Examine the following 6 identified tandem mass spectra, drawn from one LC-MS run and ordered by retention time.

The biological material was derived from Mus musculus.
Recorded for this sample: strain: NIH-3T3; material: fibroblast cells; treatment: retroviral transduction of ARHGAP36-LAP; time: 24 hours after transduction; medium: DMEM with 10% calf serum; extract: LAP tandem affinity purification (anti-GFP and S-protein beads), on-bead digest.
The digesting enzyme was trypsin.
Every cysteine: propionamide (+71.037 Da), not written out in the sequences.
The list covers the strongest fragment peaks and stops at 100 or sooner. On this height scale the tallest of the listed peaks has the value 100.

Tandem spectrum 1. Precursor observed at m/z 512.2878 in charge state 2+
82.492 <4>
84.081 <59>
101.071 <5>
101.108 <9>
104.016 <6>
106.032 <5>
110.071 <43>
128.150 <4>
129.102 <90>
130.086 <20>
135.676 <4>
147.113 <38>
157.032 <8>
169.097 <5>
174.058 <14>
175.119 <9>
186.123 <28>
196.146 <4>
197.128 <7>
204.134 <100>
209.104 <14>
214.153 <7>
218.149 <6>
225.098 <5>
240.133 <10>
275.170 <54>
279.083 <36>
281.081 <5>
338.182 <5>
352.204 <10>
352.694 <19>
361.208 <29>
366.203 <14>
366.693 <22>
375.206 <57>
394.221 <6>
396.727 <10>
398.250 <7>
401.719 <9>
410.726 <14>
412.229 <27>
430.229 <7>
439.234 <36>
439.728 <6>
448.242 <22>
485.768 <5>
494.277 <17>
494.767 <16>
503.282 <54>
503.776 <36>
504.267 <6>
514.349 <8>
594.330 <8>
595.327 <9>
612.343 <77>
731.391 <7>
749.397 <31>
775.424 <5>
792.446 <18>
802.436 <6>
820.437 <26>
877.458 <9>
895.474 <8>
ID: QIRVDHAGK - very high
Backbone bonds with an ion: 5 of 8
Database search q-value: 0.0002
Source protein: RNA-binding protein 3 (Rbm3, O89086)
Fragment matches: 147.11 y1 | 204.13 y2 | 275.17 y3 | 412.23 y4 | 398.25 b3 | 612.34 b5 | 749.40 b6 | 375.21 b6^2 | 820.44 b7 | 410.73 b7^2 | 877.46 b8 | 439.23 b8^2 | 129.10 y1-H2O | 130.09 y1-NH3 | 186.12 y2-H2O | 394.22 y4-H2O | 594.33 b5-H2O | 731.39 b6-H2O | 366.20 b6-H2O^2 | 366.69 b6-NH3^2 | 802.44 b7-H2O | 401.72 b7-H2O^2 | 430.23 b8-H2O^2 | 101.07 a1 | 214.15 a2 | 792.45 a7 | 503.28 prec-H2O^2 | 503.78 prec-NH3^2 | 209.10 HA internal | 84.08 imm K-NH3 | 101.11 imm K | 110.07 imm H

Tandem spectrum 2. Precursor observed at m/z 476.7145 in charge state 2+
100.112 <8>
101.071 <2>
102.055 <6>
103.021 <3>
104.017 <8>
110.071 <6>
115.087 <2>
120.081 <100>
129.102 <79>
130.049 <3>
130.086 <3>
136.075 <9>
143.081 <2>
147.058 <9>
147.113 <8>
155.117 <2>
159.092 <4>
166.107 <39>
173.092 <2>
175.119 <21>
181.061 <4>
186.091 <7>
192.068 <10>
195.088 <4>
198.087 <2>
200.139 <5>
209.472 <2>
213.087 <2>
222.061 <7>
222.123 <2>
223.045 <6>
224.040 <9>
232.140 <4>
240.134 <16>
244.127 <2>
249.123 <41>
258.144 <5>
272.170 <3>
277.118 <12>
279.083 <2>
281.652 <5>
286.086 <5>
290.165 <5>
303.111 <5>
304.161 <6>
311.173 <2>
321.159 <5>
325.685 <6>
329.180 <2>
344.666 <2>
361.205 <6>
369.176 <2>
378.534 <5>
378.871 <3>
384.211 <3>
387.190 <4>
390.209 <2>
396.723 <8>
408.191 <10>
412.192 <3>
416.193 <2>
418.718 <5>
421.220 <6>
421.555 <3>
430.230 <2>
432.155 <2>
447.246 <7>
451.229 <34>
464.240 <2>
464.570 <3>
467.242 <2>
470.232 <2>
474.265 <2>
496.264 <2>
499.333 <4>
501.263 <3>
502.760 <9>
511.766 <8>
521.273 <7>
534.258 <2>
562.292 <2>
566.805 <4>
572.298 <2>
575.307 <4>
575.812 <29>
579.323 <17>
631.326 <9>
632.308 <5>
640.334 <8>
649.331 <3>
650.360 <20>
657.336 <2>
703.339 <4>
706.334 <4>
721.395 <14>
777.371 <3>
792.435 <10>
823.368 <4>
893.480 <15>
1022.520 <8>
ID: (+42.01)-SCQISCK - high
Backbone bonds with an ion: 6 of 6
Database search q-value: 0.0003
Source protein: Keratin, type II cytoskeletal 2 epidermal (KRT2, P35908)
Fragment matches: 147.11 y1 | 321.16 y2 | 408.19 y3 | 521.27 y4 | 649.33 y5 | 412.19 y6^2 | 130.05 b1 | 432.16 b3 | 129.10 y1-H2O | 130.09 y1-NH3 | 631.33 y5-H2O | 632.31 y5-NH3 | 286.09 b2-H2O | 102.06 a1 | 101.07 imm Q

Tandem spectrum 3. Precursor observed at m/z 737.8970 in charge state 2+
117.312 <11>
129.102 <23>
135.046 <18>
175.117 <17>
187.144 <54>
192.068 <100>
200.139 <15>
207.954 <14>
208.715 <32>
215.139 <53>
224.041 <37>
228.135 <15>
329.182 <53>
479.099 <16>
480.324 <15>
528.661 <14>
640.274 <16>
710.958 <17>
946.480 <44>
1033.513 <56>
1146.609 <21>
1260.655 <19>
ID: TLNLSGNELKTER - high
Backbone bonds with an ion: 5 of 12
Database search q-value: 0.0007
Source protein: Nuclear RNA export factor 1 (Nxf1, Q99JX7)
Fragment matches: 175.12 y1 | 946.48 y8 | 1033.51 y9 | 1146.61 y10 | 1260.66 y11 | 215.14 b2 | 329.18 b3 | 187.14 a2 | 200.14 LN-CO internal | 228.14 LN internal

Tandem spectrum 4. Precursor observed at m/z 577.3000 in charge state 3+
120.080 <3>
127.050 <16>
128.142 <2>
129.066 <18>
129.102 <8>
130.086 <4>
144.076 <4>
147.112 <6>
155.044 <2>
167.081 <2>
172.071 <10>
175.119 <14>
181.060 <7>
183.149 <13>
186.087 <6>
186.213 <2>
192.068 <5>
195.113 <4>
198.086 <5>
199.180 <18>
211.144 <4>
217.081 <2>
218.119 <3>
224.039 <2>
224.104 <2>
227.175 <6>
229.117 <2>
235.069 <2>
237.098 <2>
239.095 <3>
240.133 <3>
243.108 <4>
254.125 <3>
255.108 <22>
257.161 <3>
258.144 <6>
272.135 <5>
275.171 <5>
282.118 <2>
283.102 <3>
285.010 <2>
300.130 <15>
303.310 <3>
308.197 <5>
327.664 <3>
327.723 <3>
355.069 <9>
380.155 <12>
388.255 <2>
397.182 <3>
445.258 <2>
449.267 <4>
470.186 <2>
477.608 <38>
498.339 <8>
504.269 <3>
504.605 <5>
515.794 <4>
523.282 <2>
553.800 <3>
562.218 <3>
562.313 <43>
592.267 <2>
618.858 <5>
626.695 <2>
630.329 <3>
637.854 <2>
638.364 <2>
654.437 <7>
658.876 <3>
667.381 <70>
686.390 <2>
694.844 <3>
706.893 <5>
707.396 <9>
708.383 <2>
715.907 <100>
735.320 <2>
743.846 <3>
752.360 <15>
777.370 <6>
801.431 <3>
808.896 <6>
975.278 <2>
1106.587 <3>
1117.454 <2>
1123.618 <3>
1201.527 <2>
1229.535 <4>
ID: ILDENDNRPQFLQK - high
Backbone bonds with an ion: 8 of 13
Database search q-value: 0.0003
Source protein: FAT atypical cadherin 1 (Fat1, A0A1L1SQU7)
Fragment matches: 147.11 y1 | 275.17 y2 | 388.26 y3 | 515.79 y8^2 | 630.33 y10^2 | 694.84 y11^2 | 752.36 y12^2 | 808.90 y13^2 | 227.18 b2 | 129.10 y1-H2O | 130.09 y1-NH3 | 257.16 y2-H2O | 258.14 y2-NH3 | 743.85 y12-NH3^2 | 199.18 a2 | 120.08 imm F

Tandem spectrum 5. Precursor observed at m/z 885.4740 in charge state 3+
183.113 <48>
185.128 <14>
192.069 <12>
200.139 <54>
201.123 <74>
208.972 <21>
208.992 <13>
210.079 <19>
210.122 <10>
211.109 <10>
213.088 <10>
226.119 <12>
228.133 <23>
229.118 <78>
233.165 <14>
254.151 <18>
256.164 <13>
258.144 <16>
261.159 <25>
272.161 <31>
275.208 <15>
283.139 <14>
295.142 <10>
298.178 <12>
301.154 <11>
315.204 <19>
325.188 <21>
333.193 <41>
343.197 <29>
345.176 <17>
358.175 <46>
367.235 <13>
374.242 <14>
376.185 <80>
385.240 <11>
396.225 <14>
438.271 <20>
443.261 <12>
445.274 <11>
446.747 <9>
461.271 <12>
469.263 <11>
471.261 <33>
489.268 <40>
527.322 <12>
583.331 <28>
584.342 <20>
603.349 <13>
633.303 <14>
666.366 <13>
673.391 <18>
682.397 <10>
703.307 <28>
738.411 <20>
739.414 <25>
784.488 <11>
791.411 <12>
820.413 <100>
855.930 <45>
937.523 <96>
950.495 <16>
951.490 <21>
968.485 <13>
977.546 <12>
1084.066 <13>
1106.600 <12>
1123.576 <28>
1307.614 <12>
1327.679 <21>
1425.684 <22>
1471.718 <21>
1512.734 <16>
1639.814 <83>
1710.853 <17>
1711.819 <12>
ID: EVFLLAASIAPAGSGFGEPGTVHIWK - high
Backbone bonds with an ion: 13 of 25
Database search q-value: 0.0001
Source protein: ADP-ribosylation factor-like protein 10 (Arl10, Q9QXJ4)
Fragment matches: 333.19 y2 | 583.33 y4 | 682.40 y5 | 937.52 y8 | 469.26 y8^2 | 1123.58 y10 | 1327.68 y12 | 1471.72 y14 | 1639.81 y16 | 820.41 y16^2 | 1710.85 y17 | 855.93 y17^2 | 229.12 b2 | 376.19 b3 | 489.27 b4 | 673.39 b6 | 211.11 b2-H2O | 358.18 b3-H2O | 471.26 b4-H2O | 584.34 b5-H2O | 201.12 a2 | 461.27 a4 | 185.13 LA internal | 226.12 PAG internal | 233.17 FL-CO internal | 254.15 ASI-H2O internal | 256.16 LAA internal | 258.14 GTV internal | 261.16 FL internal | 272.16 ASI internal | 343.20 LAAS internal | 374.24 FLL internal

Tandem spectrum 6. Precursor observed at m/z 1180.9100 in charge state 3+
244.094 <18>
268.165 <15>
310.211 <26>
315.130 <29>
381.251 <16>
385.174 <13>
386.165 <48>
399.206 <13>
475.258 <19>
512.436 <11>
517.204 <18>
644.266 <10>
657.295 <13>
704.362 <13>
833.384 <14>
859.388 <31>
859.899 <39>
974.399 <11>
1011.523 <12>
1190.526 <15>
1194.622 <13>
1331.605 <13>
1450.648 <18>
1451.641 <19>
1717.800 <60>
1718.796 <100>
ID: NEAAMPTADAGSTLPVIAIPGIMEDELEQTGAEAK - high
Backbone bonds with an ion: 9 of 34
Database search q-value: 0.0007
Source protein: A-kinase anchor protein 8 (Akap8, Q9DBR0)
Fragment matches: 475.26 y5 | 704.36 y7 | 833.38 y8 | 1450.65 y13 | 1717.80 y16 | 859.39 y16^2 | 244.09 b2 | 315.13 b3 | 386.17 b4 | 517.20 b5 | 268.17 IPG internal | 310.21 LPV internal | 381.25 PVIA internal | 385.17 PTAD internal | 399.21 PGIM internal | 1451.64 y13 iso1 | 1718.80 y16 iso1